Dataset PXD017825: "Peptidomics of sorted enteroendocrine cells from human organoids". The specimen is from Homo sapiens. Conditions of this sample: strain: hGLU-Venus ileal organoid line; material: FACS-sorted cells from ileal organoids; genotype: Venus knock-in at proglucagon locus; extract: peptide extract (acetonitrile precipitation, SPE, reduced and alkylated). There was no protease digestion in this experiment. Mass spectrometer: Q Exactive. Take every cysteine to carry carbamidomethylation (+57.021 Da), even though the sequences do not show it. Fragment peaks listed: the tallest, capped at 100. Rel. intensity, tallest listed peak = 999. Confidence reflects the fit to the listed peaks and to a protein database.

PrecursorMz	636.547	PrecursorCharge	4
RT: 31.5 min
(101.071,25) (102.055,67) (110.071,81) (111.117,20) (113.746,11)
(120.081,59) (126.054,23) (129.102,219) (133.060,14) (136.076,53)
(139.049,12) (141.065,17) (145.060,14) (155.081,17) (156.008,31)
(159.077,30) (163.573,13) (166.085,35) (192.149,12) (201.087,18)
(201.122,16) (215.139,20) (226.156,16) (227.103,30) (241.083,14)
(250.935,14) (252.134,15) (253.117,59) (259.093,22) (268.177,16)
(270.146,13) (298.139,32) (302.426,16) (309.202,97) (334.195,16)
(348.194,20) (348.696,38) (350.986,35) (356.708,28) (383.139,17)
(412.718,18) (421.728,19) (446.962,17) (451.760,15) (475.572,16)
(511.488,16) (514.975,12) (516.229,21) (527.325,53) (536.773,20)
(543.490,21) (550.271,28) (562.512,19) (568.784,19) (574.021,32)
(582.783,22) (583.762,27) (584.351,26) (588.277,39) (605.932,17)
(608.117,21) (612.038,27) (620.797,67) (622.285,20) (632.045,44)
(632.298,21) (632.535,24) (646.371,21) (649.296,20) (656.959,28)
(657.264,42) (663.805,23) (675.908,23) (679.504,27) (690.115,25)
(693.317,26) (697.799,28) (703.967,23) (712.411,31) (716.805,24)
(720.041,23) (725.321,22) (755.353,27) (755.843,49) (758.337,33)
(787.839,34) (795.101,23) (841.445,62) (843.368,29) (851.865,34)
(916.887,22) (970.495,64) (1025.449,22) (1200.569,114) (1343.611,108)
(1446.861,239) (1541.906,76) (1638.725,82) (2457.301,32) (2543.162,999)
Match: KRLEGQEEEEDNRDSSM[Oxidation]KLSF [high]
Modified residues: oxidation on M17
Molecular formula: C103H167N31O42S
Explained intensity: 48%
Bond coverage: 11 of 20
Protein: Chromogranin-A (CHGA, P10645)
Residues: 356-376
Protein's organism: Homo sapiens
Identified fragments: 166.09 = y1; 253.12 = y2; 1200.57 = y10; 851.87 = y14++; 527.33 = b4; 584.35 = b5; 712.41 = b6; 356.71 = b6++; 841.45 = b7; 970.50 = b8; 550.27 = b9++; 1343.61 = b11; 605.93 = b15+++; 1025.45 = b17++; 348.19 = y3-H2O; 649.30 = y11-H2O++; 1638.73 = y14-CH4SO; 843.37 = y14-NH3++; 268.18 = b2-NH3; 412.72 = b7-NH3++; 663.81 = b11-NH3++; 632.05 = precursor-H2O++++; 632.30 = precursor-NH3++++; 2543.16 = precursor; 101.07 = imm. Q; 102.06 = imm. E; 120.08 = imm. F